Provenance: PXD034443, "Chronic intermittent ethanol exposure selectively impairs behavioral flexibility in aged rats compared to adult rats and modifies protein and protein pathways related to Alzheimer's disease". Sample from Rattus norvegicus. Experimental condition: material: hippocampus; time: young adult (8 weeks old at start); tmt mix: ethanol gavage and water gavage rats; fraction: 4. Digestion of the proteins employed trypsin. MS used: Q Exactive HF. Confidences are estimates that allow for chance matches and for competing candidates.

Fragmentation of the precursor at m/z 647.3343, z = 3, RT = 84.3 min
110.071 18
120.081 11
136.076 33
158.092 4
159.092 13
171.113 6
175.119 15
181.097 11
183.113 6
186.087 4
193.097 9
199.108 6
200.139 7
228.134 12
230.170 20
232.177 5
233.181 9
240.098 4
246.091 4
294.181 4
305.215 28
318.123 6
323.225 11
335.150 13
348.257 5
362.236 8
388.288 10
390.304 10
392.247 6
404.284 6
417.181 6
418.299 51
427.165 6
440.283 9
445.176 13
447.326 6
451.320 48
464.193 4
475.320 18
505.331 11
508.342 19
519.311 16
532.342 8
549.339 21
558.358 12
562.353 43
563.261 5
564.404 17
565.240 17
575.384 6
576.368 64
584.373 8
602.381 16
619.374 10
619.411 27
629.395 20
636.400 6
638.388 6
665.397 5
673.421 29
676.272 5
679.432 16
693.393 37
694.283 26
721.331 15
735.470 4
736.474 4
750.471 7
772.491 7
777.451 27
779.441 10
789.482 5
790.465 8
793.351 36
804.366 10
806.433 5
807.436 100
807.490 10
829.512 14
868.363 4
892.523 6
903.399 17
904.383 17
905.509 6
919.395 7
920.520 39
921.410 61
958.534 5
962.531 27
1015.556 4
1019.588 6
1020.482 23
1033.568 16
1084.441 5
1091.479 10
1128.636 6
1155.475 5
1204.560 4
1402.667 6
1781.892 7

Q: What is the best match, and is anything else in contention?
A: [TMTpro]-SLGMNLVQVETEC[Carbamidomethyl]R (0.99)

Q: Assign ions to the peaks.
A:
y1-NH3	158.09
y1	175.12
cleaved tag	305.22
y2-NH3	318.12
y2	335.15
b1	392.25
y3	464.19
b2	505.33
b3	562.35
y4	565.24
a4	665.40
y5-H2O	676.27
b4	693.39
y5	694.28
a5	779.44
y6	793.35
b5	807.44
a6	892.52
y7-H2O	903.40
y7-NH3	904.38
b6	920.52
y7	921.41
b7	1019.59
y8	1020.48